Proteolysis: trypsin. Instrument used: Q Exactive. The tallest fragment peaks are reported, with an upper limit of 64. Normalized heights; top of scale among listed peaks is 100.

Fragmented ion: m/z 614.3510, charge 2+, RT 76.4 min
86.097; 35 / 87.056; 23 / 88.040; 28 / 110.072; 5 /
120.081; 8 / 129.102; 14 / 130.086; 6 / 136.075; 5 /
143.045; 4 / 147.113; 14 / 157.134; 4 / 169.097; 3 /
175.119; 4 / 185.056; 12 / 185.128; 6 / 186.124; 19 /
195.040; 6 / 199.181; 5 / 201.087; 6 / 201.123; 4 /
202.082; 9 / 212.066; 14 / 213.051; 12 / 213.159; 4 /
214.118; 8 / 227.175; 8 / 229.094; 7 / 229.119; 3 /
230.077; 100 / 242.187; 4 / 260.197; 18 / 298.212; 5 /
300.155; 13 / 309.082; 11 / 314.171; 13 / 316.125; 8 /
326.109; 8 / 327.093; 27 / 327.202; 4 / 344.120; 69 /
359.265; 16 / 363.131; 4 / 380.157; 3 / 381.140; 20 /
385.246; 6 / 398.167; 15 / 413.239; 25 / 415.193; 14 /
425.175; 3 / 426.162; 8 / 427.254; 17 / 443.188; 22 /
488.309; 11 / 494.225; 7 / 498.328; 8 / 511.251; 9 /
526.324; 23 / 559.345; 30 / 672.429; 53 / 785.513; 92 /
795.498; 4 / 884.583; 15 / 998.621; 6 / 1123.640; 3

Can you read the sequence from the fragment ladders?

Given a precursor m/z of 614.3510 and a charge of 2+, the neutral mass equals 1226.687 Da.

y series (read from the C-terminus; start 19.018, water plus a proton):
y1 147.113: +128.095 = K
y2 260.197: +113.084 = L/I
y3 359.265: +99.068 = V
y4 488.309: +129.044 = E
y5 559.345: +71.036 = A
y6 672.429: +113.084 = L/I
y7 785.513: +113.084 = L/I
y8 884.583: +99.070 = V
y9 998.621: +114.038 = N
From: last y ion; to: whole peptide (MH+); difference: 229.07 = a gap that may be D + N (this step gives no order)

b ions: N-terminus first, starting mass one proton (1.007):
b2 230.077: +229.070 = a gap that may be D + N (this step gives no order)
b3 344.120: +114.043 = N
b4 443.188: +99.068 = V

These steps get as far as [gap 229.070]NVLLAEVLK, leaving the gaps open. Read L as L or I.

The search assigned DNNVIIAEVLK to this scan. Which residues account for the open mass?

The gap of 229.070 is DN, calculated 229.070.
Whole peptide: calculated 1226.687 Da, measured 1226.687.

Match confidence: almost certain
Fragment ions:
b(2): 230.077
y(7): 785.513
b(3): 344.120
y(6): 672.429
imm L/I: 86.097
y(5): 559.345
a(1): 88.040
b(3)-NH3: 327.093
int. IAEV: 413.239
imm N: 87.056
b(4): 443.188
int. NV-CO: 186.124
y(2): 260.197
int. IIAE: 427.254
y(3): 359.265
y(8): 884.583
y(1): 147.113
b(2)-H2O: 212.066
y(1)-H2O: 129.102
a(4): 415.193
int. IAE: 314.171
int. AEV: 300.155
b(2)-NH3: 213.051
y(4): 488.309
a(2): 202.082
int. NV: 214.118
a(3): 316.125
b(4)-NH3: 426.162
int. II: 227.175
b(3)-H2O: 326.109
int. NN: 229.094
int. IA: 185.128
y(9): 998.621
y(1)-NH3: 130.086
int. AE: 201.087
int. IIA: 298.212
int. II-CO: 199.181
int. EV-CO: 201.123
int. VI: 213.159
y(2)-H2O: 242.187
int. IA-CO: 157.134
int. NVI: 327.202
int. EV: 229.119
b(4)-H2O: 425.175